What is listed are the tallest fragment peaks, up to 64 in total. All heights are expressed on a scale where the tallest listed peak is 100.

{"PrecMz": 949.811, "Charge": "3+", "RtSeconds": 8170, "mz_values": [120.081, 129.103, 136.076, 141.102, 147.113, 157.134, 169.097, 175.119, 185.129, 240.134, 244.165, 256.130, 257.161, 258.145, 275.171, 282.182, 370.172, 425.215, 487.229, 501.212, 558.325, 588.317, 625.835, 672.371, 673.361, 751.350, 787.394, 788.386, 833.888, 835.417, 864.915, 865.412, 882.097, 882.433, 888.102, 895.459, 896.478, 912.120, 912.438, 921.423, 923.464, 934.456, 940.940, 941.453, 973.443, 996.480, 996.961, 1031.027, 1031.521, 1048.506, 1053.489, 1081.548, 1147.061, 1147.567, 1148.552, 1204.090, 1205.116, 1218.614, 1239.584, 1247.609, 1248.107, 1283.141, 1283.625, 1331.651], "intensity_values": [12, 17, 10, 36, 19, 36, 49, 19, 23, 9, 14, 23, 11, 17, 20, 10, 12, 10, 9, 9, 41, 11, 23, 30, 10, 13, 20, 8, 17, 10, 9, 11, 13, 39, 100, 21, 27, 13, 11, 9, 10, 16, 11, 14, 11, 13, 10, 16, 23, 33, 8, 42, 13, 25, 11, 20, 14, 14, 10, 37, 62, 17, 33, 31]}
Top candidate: LAPASNMTSQRPVSSTGINFDNPSVQK via the M+1 peak [0.90]
Calculated monoisotopic mass: 2845.4029 Da | Matched intensity: 58% | Bond coverage: 15 of 26 | Species: Homo sapiens | Precursor neutral mass: 2846.411 Da (M+1 peak)
Annotation: y1 147.11 | y2 275.17 | y5 558.33 | y6 672.37 | y7 787.39 | y8 934.46 | y9 1048.51 | y11 1218.61 | y19^2+ 1031.03 | y20^2+ 1081.55 | y21^2+ 1147.06 | y22^2+ 1204.09 | y23^2+ 1247.61 | y25^2+ 1331.65 | y25^3+ 888.10 | b2 185.13 | b3 282.18 | y1-18 129.10 | y2-18 257.16 | y2-17 258.15 | y15-17^2+ 788.39 | a2 157.13 | APA internal 240.13 | PAS internal 256.13 | PASN internal 370.17 | PASNM internal 501.21 | Imm-F 120.08 | y19^2+ M+1 1031.52 | y21^2+ M+1 1147.57 | y23^2+ M+1 1248.11

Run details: Sample organism: Homo sapiens. Recorded for this sample: material: cell line; strain: A2780. The sample was digested using trypsin. The experiment used HCD for fragmentation.